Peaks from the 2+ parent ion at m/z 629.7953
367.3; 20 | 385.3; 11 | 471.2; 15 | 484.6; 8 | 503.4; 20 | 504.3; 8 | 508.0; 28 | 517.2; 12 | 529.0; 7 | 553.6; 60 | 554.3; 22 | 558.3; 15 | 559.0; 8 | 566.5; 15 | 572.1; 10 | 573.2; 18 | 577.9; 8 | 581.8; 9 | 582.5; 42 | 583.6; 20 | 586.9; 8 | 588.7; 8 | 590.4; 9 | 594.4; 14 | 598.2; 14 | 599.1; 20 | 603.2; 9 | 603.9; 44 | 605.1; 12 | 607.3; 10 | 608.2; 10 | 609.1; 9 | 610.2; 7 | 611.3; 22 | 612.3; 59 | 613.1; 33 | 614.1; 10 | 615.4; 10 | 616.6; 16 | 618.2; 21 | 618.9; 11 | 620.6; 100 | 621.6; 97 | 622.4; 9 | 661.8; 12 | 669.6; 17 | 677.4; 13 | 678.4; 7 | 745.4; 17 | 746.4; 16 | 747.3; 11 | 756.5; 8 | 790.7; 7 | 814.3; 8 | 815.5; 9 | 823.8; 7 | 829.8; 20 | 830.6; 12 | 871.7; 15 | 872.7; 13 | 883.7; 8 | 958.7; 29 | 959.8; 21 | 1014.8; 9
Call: NWSDSSPPNVR
Match confidence: high
Modifications: none
Formula: C53H79N17O19
Monoisotopic mass: 1257.5738 Da
Explained intensity: 26%
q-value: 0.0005
Precursor neutral mass: 1257.576 Da
Order taken from the database: N1-W2, S3-D4, P7-R11
Fragment matches: 582.5 [y5]; 669.6 [y6 +S]; 958.7 [y9 +SDS]; 503.4 [b4]; 590.4 [b5 +S]; 677.4 [b6 +S]; 871.7 [y8 or b8]; 620.6 [precursor-H2O^2]; 504.3 [b4 M+1]; 583.6 [y5 M+1]; 678.4 [b6 M+1]; 959.8 [y9 M+1]

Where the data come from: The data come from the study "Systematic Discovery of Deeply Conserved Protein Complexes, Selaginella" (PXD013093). organism=Selaginella moellendorffii. The sample: run type: fraction series; material: green tissue; extract: native protein extract, size exclusion chromatography; fraction: SEC fraction 06. The proteins were cleaved with trypsin. The mass spectrometer used for acquisition was Orbitrap Fusion Lumos. Fragment tolerance: 0.5 m/z.